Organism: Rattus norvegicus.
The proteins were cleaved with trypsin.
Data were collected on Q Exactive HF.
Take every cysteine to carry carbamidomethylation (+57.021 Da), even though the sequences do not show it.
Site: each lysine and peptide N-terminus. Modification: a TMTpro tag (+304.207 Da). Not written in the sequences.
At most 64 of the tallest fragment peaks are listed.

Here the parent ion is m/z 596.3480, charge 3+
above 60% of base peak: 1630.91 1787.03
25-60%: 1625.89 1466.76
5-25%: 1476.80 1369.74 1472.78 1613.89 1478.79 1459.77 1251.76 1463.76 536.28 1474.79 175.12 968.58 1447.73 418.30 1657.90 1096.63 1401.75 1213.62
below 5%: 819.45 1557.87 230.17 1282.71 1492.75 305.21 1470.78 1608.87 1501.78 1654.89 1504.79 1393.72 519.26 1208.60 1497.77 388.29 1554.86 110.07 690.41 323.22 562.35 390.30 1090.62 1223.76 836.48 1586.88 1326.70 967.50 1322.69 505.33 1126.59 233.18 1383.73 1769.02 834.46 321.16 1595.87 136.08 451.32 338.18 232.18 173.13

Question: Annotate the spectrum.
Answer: y1+ at 175.12 | y2+ at 338.18 | y4+ at 536.28 | y5+ at 968.58 | y8+ at 1282.71 | y9+ at 1369.74 | b1+ at 418.30 | b2+ at 505.33 | b3+ at 562.35 | b4+ at 690.41 | b5+ at 819.45 | b6+ at 1251.76 | y2-NH3+ at 321.16 | y4-NH3+ at 519.26 | a1+ at 390.30 | a6+ at 1223.76 | p+ at 1787.03 | imm. Y at 136.08 | tag ion at 305.21

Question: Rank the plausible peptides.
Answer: ISGQEKPTYR (99%)